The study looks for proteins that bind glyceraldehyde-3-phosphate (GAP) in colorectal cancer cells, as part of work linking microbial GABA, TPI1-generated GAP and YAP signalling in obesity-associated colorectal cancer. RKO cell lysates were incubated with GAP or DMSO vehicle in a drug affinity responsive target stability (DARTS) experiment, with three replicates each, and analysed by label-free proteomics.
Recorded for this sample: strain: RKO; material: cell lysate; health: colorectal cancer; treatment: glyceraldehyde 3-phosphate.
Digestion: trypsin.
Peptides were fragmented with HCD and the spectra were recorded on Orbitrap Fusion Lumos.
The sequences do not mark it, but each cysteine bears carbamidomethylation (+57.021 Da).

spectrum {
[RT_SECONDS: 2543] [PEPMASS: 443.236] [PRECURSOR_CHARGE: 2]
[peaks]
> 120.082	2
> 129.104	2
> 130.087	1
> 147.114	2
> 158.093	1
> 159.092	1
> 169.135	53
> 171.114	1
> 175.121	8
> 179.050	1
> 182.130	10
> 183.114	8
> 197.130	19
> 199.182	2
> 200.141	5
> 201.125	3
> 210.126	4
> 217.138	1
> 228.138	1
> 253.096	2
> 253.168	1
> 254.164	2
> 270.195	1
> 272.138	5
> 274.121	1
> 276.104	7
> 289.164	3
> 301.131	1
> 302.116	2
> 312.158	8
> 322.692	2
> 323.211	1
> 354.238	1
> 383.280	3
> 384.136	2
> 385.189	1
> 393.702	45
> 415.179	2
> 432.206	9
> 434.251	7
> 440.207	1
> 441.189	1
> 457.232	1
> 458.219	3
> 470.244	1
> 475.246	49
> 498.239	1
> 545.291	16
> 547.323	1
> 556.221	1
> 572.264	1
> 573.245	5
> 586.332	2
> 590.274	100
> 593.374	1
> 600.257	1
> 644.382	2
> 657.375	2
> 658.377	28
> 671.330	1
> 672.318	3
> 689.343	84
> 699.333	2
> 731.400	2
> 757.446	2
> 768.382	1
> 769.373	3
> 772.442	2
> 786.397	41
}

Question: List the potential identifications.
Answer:
1. VPVDWNR (99%)

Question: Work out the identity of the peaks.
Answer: y1-17 158.093 | Imm-W 159.092 | a2 169.135 | y1 175.121 | b2 197.130 | y2-17 272.138 | internal DW-28 274.121 | y2 289.164 | internal WN 301.131 | internal DW 302.116 | internal PVD 312.158 | y6-17(2+) 385.189 | y6(2+) 393.702 | y3-18 457.232 | y3-17 458.219 | y3 475.246 | internal PVDW 498.239 | y4-18 572.264 | y4-17 573.245 | y4 590.274 | y5-18 671.330 | y5-17 672.318 | y5 689.343 | y6-18 768.382 | y6-17 769.373 | y6 786.397

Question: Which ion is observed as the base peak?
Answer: The annotation at m/z 590.274 is y4, which stands for the last 4 residues (DWNR), charge 1+.

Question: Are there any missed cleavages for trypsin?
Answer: None.

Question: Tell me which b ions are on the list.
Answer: b2.